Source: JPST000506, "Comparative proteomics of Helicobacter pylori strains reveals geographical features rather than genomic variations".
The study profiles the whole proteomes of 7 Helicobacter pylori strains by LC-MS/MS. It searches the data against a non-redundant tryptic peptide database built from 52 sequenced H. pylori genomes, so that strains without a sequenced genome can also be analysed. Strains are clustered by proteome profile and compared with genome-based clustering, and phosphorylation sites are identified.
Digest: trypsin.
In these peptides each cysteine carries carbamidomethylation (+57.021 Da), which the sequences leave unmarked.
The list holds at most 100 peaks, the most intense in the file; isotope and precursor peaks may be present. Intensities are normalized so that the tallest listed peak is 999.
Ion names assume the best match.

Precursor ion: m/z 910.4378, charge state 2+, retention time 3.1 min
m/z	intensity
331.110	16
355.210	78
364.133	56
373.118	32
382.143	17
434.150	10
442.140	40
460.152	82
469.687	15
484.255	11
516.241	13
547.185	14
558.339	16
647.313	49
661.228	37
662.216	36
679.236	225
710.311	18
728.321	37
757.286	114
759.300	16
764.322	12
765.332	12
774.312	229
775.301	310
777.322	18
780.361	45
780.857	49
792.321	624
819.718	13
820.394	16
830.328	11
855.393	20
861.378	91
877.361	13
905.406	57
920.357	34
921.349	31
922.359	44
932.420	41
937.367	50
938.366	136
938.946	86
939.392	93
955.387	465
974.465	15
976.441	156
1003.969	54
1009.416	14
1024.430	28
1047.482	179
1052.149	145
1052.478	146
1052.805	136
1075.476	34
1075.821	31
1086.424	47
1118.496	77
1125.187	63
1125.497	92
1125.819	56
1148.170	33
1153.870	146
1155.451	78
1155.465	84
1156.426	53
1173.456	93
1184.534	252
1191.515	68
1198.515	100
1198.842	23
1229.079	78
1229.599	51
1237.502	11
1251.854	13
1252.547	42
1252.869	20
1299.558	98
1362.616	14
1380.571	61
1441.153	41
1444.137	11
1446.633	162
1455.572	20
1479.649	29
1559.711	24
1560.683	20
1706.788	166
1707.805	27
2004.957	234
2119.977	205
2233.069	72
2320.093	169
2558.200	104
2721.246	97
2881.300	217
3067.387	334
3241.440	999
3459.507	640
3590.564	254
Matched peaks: 355.210 is y3; 484.255 is y4; 647.313 is y5; 780.361 is y13++; 780.857 is y13++ isotope; 905.406 is y7; 976.441 is y8; 1047.482 is y9; 1184.534 is y10; 1299.558 is y11; 1446.633 is y12; 1559.711 is y13; 1706.788 is y14; 1707.805 is y14 isotope
Leading candidate: LFLFDHAAEEYEHAK (probable, 90%)
Modified residues: none
Monoisotopic mass: 1818.8577 Da
Explained intensity: 14%
Backbone bonds with an ion: 11 of 14
Source protein: Bacterial non-heme ferritin (ftnA, P52093)
Position in protein: 41-55
Species: Helicobacter pylori
Neutral mass: 1818.861 Da
Order not shown by the fragments: H13-K15